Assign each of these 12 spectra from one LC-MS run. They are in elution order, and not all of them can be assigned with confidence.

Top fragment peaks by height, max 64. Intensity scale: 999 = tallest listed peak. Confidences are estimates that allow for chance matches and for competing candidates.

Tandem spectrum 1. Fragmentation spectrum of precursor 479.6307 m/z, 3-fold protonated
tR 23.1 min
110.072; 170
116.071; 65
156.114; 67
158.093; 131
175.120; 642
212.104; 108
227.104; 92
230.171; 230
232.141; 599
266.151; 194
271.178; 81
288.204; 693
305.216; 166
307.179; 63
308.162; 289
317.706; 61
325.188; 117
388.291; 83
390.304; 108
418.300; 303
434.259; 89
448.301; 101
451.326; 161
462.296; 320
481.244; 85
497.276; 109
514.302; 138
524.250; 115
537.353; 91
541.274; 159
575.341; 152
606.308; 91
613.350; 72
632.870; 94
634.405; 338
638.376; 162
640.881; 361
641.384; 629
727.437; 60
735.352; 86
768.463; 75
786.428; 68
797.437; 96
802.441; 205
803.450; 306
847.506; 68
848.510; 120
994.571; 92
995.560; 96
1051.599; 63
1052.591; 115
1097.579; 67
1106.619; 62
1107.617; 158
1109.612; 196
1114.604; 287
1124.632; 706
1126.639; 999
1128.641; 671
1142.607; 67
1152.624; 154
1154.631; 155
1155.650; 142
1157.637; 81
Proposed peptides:
1) (tmtpro)-EGK(tmtpro)PELR 0.90
PTMs: a TMTpro tag on the N-terminus and a TMTpro tag on K3 | Intensity explained: 20%
Annotated peaks: y1+ at 175.120, y2+ at 288.204, y4+ at 514.302, b1+ at 434.259, b3++ at 462.296, b5++ at 575.341, y1-NH3+ at 158.093, y2-NH3+ at 271.178, y4-NH3+ at 497.276, whole tag at 305.216

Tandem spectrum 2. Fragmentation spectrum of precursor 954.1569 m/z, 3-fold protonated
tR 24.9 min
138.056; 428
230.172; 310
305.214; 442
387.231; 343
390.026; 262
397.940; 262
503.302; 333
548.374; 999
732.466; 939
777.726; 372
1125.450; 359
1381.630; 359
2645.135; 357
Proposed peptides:
1) (tmtpro)-AMGDEDSDESGGGSPK(tmtpro)PSPK(tmtpro) 0.60
Annotated peaks: y2+ at 548.374, y4+ at 732.466, b8+ at 1125.450, whole tag at 305.214

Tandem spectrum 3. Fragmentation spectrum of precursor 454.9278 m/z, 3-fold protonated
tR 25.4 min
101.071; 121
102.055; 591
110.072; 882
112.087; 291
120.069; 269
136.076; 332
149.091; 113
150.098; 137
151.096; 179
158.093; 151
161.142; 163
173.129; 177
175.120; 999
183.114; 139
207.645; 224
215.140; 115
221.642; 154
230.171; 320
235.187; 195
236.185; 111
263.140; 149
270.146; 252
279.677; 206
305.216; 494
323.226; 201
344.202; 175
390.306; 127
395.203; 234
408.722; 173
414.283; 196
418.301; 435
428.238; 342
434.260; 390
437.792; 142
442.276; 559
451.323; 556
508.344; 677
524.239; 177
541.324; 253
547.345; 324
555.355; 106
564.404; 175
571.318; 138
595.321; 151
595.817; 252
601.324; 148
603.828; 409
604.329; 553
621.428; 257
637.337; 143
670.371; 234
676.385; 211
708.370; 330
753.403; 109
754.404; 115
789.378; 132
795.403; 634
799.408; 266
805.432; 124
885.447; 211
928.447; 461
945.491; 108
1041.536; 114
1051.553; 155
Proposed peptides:
1) (tmtpro)-LEEEINRR 0.99
PTMs: a TMTpro tag on the N-terminus | Intensity explained: 35%
Annotated peaks: y1+ at 175.120, y4++ at 279.677, y5++ at 344.202, y6++ at 408.722, y7+ at 945.491, b1+ at 418.301, b2+ at 547.345, b3+ at 676.385, b4+ at 805.432, y1-NH3+ at 158.093, y3-NH3+ at 428.238, y4-NH3+ at 541.324, y5-NH3+ at 670.371, y6-NH3+ at 799.408, y7-NH3+ at 928.447, a1+ at 390.306, imm. E at 102.055, imm. R-NH3 at 112.087, whole tag at 305.216

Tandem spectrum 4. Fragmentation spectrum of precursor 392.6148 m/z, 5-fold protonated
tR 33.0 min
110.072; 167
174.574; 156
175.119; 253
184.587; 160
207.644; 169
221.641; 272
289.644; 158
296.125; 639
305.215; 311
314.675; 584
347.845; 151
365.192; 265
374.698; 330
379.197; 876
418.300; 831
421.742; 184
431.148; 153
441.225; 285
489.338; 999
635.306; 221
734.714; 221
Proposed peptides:
1) (tmtpro)-HADEILLDLGHHER 0.99
PTMs: a TMTpro tag on the N-terminus | Intensity explained: 47%
Annotated peaks: y1+ at 175.119, y3+ at 441.225, y4++ at 289.644, y5+ at 635.306, y6++ at 374.698, b1++ at 221.641, b3++ at 314.675, b4++ at 379.197, imm. H at 110.072, whole tag at 305.215

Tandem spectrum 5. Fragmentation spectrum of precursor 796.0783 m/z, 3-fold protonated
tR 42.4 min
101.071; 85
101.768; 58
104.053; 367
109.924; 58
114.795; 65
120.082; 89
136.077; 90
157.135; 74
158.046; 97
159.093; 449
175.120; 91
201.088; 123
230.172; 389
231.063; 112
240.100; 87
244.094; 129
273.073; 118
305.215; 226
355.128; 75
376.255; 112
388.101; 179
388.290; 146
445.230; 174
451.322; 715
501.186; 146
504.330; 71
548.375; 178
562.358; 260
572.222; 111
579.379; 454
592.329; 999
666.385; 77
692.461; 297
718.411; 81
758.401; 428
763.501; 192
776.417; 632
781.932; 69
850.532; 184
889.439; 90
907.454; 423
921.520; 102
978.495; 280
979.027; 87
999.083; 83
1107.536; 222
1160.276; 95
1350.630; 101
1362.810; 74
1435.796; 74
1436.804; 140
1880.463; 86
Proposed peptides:
1) (tmtpro)-ATDPSMAEQDWSAIQK(tmtpro) 0.99
PTMs: a TMTpro tag on the N-terminus and a TMTpro tag on K16 | Intensity explained: 67%
Annotated peaks: y1+ at 451.322, y2+ at 579.379, y3+ at 692.461, y4+ at 763.501, y5+ at 850.532, b1+ at 376.255, b3+ at 592.329, b5+ at 776.417, b6+ at 907.454, b7+ at 978.495, b8+ at 1107.536, b10+ at 1350.630, y2-NH3+ at 562.358, b5-H2O+ at 758.401, b6-H2O+ at 889.439, internal AE at 201.088, internal QD at 244.094, imm. Q at 101.071, imm. M at 104.053, imm. W at 159.093, whole tag at 305.215

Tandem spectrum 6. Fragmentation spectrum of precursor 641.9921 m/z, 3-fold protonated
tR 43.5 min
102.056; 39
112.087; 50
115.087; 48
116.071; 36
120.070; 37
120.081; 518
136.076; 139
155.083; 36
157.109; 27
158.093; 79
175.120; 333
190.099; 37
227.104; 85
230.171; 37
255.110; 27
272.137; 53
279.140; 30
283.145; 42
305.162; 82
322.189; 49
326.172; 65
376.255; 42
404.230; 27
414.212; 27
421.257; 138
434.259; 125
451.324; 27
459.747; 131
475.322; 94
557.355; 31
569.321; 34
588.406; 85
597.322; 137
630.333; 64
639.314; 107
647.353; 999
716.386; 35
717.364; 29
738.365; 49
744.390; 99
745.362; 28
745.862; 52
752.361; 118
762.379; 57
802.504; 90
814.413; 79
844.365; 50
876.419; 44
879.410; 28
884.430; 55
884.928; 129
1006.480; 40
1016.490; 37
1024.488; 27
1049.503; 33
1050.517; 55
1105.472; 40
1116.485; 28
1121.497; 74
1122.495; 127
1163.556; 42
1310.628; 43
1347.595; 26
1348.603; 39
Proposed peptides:
1) (tmtpro)-EYFFDRDPEVFR 0.99
PTMs: a TMTpro tag on the N-terminus | Intensity explained: 69%
Annotated peaks: y1+ at 175.120, y2+ at 322.189, y3+ at 421.257, y5+ at 647.353, y6+ at 762.379, y7++ at 459.747, y11++ at 745.862, b1+ at 434.259, b2+ at 597.322, b3+ at 744.390, b5+ at 1006.480, b7++ at 639.314, b9++ at 752.361, y1-H2O+ at 157.109, y1-NH3+ at 158.093, y2-NH3+ at 305.162, y3-NH3+ at 404.230, y5-NH3+ at 630.333, y6-NH3+ at 745.362, y8-NH3+ at 1016.490, y9-NH3+ at 1163.556, y10-NH3+ at 1310.628, a2+ at 569.321, internal PE at 227.104, internal DR at 272.137, internal PEV at 326.172, imm. E at 102.056, imm. R-NH3 at 112.087, imm. F at 120.081, imm. Y at 136.076

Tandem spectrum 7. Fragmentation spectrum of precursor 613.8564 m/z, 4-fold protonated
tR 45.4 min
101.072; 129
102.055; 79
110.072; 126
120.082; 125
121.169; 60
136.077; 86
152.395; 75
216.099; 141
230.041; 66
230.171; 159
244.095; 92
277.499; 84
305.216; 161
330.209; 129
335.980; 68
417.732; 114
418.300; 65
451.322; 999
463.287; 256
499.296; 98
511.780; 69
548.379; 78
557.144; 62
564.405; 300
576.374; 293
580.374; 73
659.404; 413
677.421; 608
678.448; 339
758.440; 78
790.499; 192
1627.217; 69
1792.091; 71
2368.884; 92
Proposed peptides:
1) (tmtpro)-GTLTLQGDALSQADVNLK(tmtpro) 0.90
PTMs: a TMTpro tag on the N-terminus and a TMTpro tag on K18 | Intensity explained: 68%
Annotated peaks: y1+ at 451.322, y2+ at 564.405, y3+ at 678.448, b2+ at 463.287, b3+ at 576.374, b4+ at 677.421, b5+ at 790.499, b4-H2O+ at 659.404, a3+ at 548.379, internal SQ at 216.099, internal GDA at 244.095, imm. Q at 101.072, whole tag at 305.216

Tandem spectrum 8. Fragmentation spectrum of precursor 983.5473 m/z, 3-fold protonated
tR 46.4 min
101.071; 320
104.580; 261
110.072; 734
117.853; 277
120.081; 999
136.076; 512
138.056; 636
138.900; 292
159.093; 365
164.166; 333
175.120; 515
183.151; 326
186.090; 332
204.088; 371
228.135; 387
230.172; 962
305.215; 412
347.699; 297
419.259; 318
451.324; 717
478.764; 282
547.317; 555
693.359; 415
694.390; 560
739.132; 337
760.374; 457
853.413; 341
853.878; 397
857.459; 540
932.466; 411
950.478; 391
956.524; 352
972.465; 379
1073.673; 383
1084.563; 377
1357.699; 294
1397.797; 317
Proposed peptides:
1) (tmtpro)-NQFYVQVLGTEYEVAQRPAK(tmtpro) 0.90
PTMs: a TMTpro tag on the N-terminus and a TMTpro tag on K20 | Intensity explained: 37%
Annotated peaks: y1+ at 451.324, y7+ at 1073.673, b1+ at 419.259, b2+ at 547.317, b3+ at 694.390, b4+ at 857.459, b5+ at 956.524, b6+ at 1084.563, imm. Q at 101.071, imm. F at 120.081, imm. Y at 136.076, whole tag at 305.215

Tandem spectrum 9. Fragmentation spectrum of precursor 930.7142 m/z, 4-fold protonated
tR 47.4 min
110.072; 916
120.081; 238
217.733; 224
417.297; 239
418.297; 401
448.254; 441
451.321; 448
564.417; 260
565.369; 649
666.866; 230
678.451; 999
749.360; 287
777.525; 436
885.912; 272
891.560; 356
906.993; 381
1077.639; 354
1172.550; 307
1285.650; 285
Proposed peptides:
1) (tmtpro)-IFIVGGANPNQSFSDVHTMDLGTHQWDTATR 0.90
PTMs: a TMTpro tag on the N-terminus | Intensity explained: 69%
Annotated peaks: y4+ at 448.254, y6+ at 749.360, y10+ at 1172.550, y11+ at 1285.650, b1+ at 418.297, b2+ at 565.369, b3+ at 678.451, b4+ at 777.525, b6+ at 891.560, imm. H at 110.072, imm. F at 120.081

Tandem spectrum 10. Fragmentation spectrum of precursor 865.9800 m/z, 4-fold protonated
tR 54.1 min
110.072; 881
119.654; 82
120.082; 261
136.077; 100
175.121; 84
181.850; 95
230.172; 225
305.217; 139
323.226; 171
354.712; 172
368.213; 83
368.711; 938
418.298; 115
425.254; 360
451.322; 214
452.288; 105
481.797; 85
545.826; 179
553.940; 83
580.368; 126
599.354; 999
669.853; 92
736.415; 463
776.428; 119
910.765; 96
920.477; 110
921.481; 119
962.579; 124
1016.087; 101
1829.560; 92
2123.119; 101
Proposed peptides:
1) (tmtpro)-FFHLIQLGDGSYNLNFYK(tmtpro)DEK(tmtpro) 0.90
PTMs: a TMTpro tag on the N-terminus, a TMTpro tag on K18 and a TMTpro tag on K21 | Intensity explained: 72%
Annotated peaks: y1+ at 451.322, y2+ at 580.368, b1+ at 452.288, b2+ at 599.354, b3+ at 736.415, b3++ at 368.711, b4++ at 425.254, b5+ at 962.579, b5++ at 481.797, b6++ at 545.826, imm. H at 110.072, imm. F at 120.082, imm. Y at 136.077, whole tag at 305.217

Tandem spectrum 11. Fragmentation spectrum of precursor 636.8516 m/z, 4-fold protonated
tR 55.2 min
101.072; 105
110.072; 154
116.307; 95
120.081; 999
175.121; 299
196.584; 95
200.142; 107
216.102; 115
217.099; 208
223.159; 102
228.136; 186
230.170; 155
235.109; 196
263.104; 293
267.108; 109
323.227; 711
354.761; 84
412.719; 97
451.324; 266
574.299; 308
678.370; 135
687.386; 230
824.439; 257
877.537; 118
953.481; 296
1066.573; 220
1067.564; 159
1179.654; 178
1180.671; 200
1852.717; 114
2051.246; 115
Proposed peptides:
1) (tmtpro)-FDVNTSAVQVLIEHIGNLDR 0.90
PTMs: a TMTpro tag on the N-terminus | Intensity explained: 51%
Annotated peaks: y1+ at 175.121, y5+ at 574.299, y6+ at 687.386, y7+ at 824.439, y7++ at 412.719, y8+ at 953.481, y9+ at 1066.573, y10+ at 1179.654, internal VQ-CO at 200.142, internal VQ at 228.136, imm. Q at 101.072, imm. H at 110.072, imm. F at 120.081

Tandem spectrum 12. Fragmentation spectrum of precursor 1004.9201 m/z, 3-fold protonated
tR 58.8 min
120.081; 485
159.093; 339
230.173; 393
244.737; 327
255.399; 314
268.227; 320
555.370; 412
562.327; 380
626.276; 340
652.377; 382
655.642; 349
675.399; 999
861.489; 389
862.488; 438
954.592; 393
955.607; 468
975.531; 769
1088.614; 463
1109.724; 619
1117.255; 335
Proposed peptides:
1) (tmtpro)-AEGLWNLFLPLETDPEK(tmtpro)K(tmtpro) 0.90
PTMs: a TMTpro tag on the N-terminus, a TMTpro tag on K17 and a TMTpro tag on K18 | Intensity explained: 54%
Annotated peaks: y4+ at 1109.724, y4++ at 555.370, b3+ at 562.327, b4+ at 675.399, b5+ at 861.489, b6+ at 975.531, b7+ at 1088.614, imm. F at 120.081, imm. W at 159.093

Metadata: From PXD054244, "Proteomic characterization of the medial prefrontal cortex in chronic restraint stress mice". The sample is from Mus musculus. Conditions of this sample: material: medial prefrontal cortex. enzyme=trypsin. Note that the instrument was Orbitrap Fusion Lumos.